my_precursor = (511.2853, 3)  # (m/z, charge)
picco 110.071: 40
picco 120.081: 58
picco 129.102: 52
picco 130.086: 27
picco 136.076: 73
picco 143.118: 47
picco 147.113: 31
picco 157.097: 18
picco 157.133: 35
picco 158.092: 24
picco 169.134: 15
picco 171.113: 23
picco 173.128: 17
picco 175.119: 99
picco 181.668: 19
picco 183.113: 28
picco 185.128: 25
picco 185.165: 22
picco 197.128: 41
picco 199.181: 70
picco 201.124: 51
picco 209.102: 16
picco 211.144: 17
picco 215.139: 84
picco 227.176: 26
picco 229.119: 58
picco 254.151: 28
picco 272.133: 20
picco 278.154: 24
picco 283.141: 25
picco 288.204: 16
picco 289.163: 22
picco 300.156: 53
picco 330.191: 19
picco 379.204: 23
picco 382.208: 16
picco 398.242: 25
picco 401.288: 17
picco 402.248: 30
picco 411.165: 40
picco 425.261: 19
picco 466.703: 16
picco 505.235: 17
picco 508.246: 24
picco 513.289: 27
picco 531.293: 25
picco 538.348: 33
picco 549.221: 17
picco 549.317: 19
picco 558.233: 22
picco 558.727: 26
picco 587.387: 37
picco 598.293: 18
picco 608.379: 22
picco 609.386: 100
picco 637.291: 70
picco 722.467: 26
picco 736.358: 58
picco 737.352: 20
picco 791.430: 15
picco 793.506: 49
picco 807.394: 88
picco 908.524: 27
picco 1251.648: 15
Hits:
1. LLVGAATVAVEETMK - 0.99
Mods: none
Molecular formula: C67H118N16O22S
Calculated mass: 1530.8327 Da
Matched intensity: 26%
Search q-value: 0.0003
Protein: Uncharacterized protein Rv1109c (Rv1109c, P9WM59)
Residues: 10-24
Protein's organism: Mycobacterium tuberculosis
Order not fixed by the main ion series: V3-V8
Fragment ions:
picco 110.071: 40 <none>
picco 120.081: 58 <none>
picco 129.102: 52 <y1-H2O>
picco 130.086: 27 <y1-NH3>
picco 136.076: 73 <none>
picco 143.118: 47 <none>
picco 147.113: 31 <y1>
picco 157.097: 18 <none>
picco 157.133: 35 <none>
picco 158.092: 24 <none>
picco 169.134: 15 <none>
picco 171.113: 23 <none>
picco 173.128: 17 <none>
picco 175.119: 99 <none>
picco 181.668: 19 <none>
picco 183.113: 28 <none>
picco 185.128: 25 <none>
picco 185.165: 22 <none>
picco 197.128: 41 <none>
picco 199.181: 70 <a2>
picco 201.124: 51 <none>
picco 209.102: 16 <none>
picco 211.144: 17 <none>
picco 215.139: 84 <none>
picco 227.176: 26 <b2>
picco 229.119: 58 <none>
picco 254.151: 28 <none>
picco 272.133: 20 <none>
picco 278.154: 24 <y2>
picco 283.141: 25 <none>
picco 288.204: 16 <none>
picco 289.163: 22 <none>
picco 300.156: 53 <AVE internal>
picco 330.191: 19 <none>
picco 379.204: 23 <y3>
picco 382.208: 16 <none>
picco 398.242: 25 <none>
picco 401.288: 17 <none>
picco 402.248: 30 <none>
picco 411.165: 40 <none>
picco 425.261: 19 <none>
picco 466.703: 16 <none>
picco 505.235: 17 <none>
picco 508.246: 24 <y4>
picco 513.289: 27 <none>
picco 531.293: 25 <none>
picco 538.348: 33 <none>
picco 549.221: 17 <none>
picco 549.317: 19 <none>
picco 558.233: 22 <none>
picco 558.727: 26 <none>
picco 587.387: 37 <none>
picco 598.293: 18 <none>
picco 608.379: 22 <b7-H2O>
picco 609.386: 100 <none>
picco 637.291: 70 <y5>
picco 722.467: 26 <none>
picco 736.358: 58 <y6>
picco 737.352: 20 <none>
picco 791.430: 15 <none>
picco 793.506: 49 <none>
picco 807.394: 88 <y7>
picco 908.524: 27 <none>
picco 1251.648: 15 <none>

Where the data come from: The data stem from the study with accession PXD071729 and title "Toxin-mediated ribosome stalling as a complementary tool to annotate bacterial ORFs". Species sampled: Mycobacterium tuberculosis H37Rv. Proteolytic enzyme: trypsin. Mass spectrometer used: Orbitrap Eclipse.